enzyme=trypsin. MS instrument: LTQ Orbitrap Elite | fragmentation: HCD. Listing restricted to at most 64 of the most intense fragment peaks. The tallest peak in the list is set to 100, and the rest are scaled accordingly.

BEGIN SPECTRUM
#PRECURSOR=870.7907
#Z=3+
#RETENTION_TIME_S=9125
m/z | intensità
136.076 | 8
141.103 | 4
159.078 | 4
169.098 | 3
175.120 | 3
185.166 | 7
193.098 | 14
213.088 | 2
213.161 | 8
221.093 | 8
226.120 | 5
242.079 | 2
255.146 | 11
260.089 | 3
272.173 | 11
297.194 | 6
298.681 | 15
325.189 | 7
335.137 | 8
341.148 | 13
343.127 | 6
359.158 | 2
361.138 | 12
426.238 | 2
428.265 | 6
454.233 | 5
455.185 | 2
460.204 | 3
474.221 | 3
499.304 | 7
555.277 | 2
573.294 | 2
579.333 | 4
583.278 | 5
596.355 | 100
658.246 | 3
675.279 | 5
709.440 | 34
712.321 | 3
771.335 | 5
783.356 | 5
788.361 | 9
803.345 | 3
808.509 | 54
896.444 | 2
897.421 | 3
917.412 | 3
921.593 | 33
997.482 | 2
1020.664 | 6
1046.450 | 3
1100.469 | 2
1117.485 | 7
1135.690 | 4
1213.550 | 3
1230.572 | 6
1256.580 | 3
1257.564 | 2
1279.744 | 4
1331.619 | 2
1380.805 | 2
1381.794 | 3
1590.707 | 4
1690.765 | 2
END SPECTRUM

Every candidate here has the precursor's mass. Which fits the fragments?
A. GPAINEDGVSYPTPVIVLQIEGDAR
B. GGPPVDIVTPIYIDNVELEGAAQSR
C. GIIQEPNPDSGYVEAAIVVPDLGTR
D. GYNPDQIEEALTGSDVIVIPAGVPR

Candidate D, GYNPDQIEEALTGSDVIVIPAGVPR. b and y ions matched: 2 for A, 1 for B, 1 for C and 23 for D.

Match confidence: near certain
Annotated peaks:
596.36  y6
808.51  y8
709.44  y7
921.59  y9
298.68  y6²⁺
193.10  a2
341.15  int PDQ
361.14  int TGSD
272.17  y2
255.15  y2-NH3
788.36  b7
335.14  b3
213.16  int VI
136.08  immonium Y
221.09  b2
325.19  int PAGV
185.17  int VI-CO
499.30  y5
1117.49  b10
428.27  y4
1230.57  b11
1020.66  y10
675.28  b6
226.12  int PAG
454.23  int PDQI
771.34  b7-NH3
583.28  int PDQIE
1590.71  b15
1279.74  y13
159.08  int TG
579.33  y6-NH3
1135.69  y11
141.10  int PA-CO
1046.45  b9
712.32  int PDQIEE
658.25  b6-NH3
175.12  y1
169.10  int PA
917.41  b8
260.09  int GSD
1213.55  b11-NH3
1380.81  y14
359.16  int GSDV
213.09  int PD
242.08  int GSD-H2O
1331.62  b12
1100.47  b10-NH3